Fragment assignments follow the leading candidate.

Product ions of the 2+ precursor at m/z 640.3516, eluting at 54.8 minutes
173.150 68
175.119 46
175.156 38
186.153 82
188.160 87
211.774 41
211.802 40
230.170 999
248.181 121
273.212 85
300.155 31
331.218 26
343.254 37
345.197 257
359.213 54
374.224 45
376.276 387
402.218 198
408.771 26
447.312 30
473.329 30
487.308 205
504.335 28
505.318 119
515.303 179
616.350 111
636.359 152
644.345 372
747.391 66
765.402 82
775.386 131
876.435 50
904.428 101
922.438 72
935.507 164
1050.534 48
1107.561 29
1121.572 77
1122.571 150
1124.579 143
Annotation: 376.28 [y1]; 505.32 [y2]; 636.36 [y3]; 765.40 [y4]; 935.51 [y6]; 345.20 [b1]; 402.22 [b2]; 515.30 [b3]; 644.35 [b4]; 775.39 [b5]; 904.43 [b6]; 747.39 [y4-H2O]; 374.22 [a2]; 487.31 [a3]; 616.35 [a4]; 876.44 [a6]; 300.16 [internal-GLE]; 230.17 [whole tag]
Sequences that fit:
- [+229.1629]-DGLEMEK[+229.1629], probability 99%
Molecular formula: C49[13C]8H96N10[15N]2O18S | Theoretical neutral mass: 1278.6895 Da | Error: -0.7 ppm | Intensity explained: 73% | Bonds covered: 6 of 6 | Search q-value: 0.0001 | From protein: Translationally-controlled tumor protein (Tpt1, P63028) | Location: 165-171 | Neutral mass: 1278.689 Da | Order not fixed by the main ion series: none

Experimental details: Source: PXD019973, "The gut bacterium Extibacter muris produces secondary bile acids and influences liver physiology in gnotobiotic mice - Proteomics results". The sample is from Mus musculus. Sample conditions: material: liver. Proteolysis: trypsin. Acquisition instrument: Q Exactive HF.